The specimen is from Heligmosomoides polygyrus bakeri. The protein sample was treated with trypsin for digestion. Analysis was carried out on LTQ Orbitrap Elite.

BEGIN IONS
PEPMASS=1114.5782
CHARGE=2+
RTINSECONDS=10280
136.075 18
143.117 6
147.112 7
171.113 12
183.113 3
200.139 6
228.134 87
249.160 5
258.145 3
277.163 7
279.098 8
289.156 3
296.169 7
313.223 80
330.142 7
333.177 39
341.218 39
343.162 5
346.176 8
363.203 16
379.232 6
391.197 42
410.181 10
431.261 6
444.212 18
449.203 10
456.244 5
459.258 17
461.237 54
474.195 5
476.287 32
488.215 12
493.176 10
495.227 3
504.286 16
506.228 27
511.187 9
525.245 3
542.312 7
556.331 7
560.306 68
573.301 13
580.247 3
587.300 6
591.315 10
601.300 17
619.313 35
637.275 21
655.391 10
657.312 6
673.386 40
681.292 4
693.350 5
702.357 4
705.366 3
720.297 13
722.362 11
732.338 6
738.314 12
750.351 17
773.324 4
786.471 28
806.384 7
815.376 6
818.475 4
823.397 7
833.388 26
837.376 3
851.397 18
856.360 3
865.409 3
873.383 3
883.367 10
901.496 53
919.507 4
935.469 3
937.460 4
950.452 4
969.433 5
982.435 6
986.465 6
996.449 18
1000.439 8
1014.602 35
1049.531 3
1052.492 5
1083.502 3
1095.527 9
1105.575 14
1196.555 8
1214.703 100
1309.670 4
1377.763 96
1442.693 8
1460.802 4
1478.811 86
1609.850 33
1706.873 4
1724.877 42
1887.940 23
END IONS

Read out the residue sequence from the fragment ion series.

Precursor (2+) at m/z 1114.5782: neutral mass 2227.142 Da.

The y ions, taken from the C-terminus, build up from water plus a proton (19.018):
y1 147.112: +128.094 = K
y? 333.177: +186.065 = perhaps W, or A + D, or E + G (order unknown)
y? 461.237: +128.060 = Q
y? 560.306: +99.069 = V
y? 673.386: +113.080 = L/I
y? 786.471: +113.085 = L/I
y? 901.496: +115.025 = D
y? 1214.703: +313.207 = residues left unassigned
y? 1377.763: +163.060 = Y
y? 1478.811: +101.048 = T
y? 1609.850: +131.039 = M
y? 1724.877: +115.027 = D
y? 1887.940: +163.063 = Y
The last y ion falls 340.21 short of MH+, which corresponds to residues left unassigned

Stepping through the b ions from the N-terminus, beginning from a proton (1.007):
b2 171.113: +170.106 = perhaps A + V, or G + L/I (order unknown)
b3 228.134: +57.021 = G
b4 341.218: +113.084 = L/I
b5 504.286: +163.068 = Y
b6 619.313: +115.027 = D
b7 750.351: +131.038 = M
b8 851.397: +101.046 = T
b? 1442.693: +591.296 = residues left unassigned

So far the sequence reads [170.106 Da]GLYDMTY[313.207 Da]DLLVQ[186.065 Da]K, with masses in place of the unread parts. Each L may be isoleucine.

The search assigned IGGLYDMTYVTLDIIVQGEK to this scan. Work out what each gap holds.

Gap 170.106 -> IG (170.106)
Gap 313.207 -> VTL (313.200)
Gap 186.065 -> GE (186.064)
Its calculated mass is 2227.145 Da, and the precursor gives 2227.142.

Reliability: 0.99
Ions assigned: 136.075 -> Y immonium | 143.117 -> a2 | 147.112 -> y1 | 171.113 -> b2 | 200.139 -> a3 | 228.134 -> b3 | 258.145 -> y2-H2O | 279.098 -> int. YD | 313.223 -> a4 | 333.177 -> y3 | 341.218 -> b4 | 391.197 -> int. GGLY | 444.212 -> y4-NH3 | 449.203 -> int. GLYD | 461.237 -> y4 | 476.287 -> a5 | 495.227 -> int. MTYV | 504.286 -> b5 | 511.187 -> int. YDMT | 560.306 -> y5 | 591.315 -> a6 | 601.300 -> b6-H2O | 619.313 -> b6 | 673.386 -> y6 | 732.338 -> b7-H2O | 750.351 -> b7 | 786.471 -> y7 | 823.397 -> a8 | 833.388 -> b8-H2O | 851.397 -> b8 | 901.496 -> y8 | 935.469 -> y16-H2O++ | 996.449 -> b9-H2O | 1049.531 -> y19-NH3++ | 1095.527 -> b10-H2O | 1105.575 -> precursor-H2O++ | 1196.555 -> b11-H2O | 1214.703 -> y11 | 1377.763 -> y12 | 1442.693 -> b13 | 1460.802 -> y13-H2O | 1478.811 -> y13 | 1609.850 -> y14 | 1706.873 -> y15-H2O | 1724.877 -> y15 | 1887.940 -> y16